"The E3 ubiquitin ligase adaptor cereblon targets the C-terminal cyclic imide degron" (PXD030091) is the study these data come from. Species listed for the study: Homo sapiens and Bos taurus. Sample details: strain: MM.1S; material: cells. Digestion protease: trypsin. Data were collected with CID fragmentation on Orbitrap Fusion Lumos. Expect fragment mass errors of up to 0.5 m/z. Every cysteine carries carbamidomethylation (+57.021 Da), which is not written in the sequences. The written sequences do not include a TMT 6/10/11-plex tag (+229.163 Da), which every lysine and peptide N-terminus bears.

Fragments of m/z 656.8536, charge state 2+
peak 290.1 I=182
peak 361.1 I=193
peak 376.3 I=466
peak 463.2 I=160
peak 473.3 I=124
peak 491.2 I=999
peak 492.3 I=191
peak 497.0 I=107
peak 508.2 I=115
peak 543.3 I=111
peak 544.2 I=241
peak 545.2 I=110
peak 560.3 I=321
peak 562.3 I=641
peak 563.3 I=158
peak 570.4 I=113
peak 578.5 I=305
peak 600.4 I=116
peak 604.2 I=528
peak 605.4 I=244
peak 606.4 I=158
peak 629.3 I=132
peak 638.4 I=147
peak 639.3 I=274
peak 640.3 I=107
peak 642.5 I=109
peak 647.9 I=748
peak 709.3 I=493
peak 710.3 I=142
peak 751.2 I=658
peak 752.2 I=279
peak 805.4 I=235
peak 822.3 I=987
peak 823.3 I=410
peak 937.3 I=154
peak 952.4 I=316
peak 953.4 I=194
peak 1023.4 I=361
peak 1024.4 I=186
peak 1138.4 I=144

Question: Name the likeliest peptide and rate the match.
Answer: M(+15.99)NAM(+15.99)LDK
Posterior probability: 0.99
Also possible: -

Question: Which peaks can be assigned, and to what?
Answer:
- y1, 376.3
- y3, 604.2
- y4, 751.2
- b3, 562.3
- b4, 709.3
- b6, 937.3
- b3-H2O, 544.2
- a2, 463.2
- y2-H2O or b2-H2O, 473.3
- y2 or b2, 491.2
- y5-NH3 or b5-NH3, 805.4
- y5 or b5, 822.3
- parent-H2O^2+, 647.9
- b3 13C, 563.3
- y3 13C, 605.4
- b4 13C, 710.3
- y4 13C, 752.2

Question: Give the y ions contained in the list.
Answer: y1, y3 and y4.

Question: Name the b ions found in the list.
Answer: b3, b4 and b6.

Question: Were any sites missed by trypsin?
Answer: Missed cleavages: none.

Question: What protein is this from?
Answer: Synaptonemal complex protein 2 (SYCP2, Q9BX26, Homo sapiens), residues 176 to 182.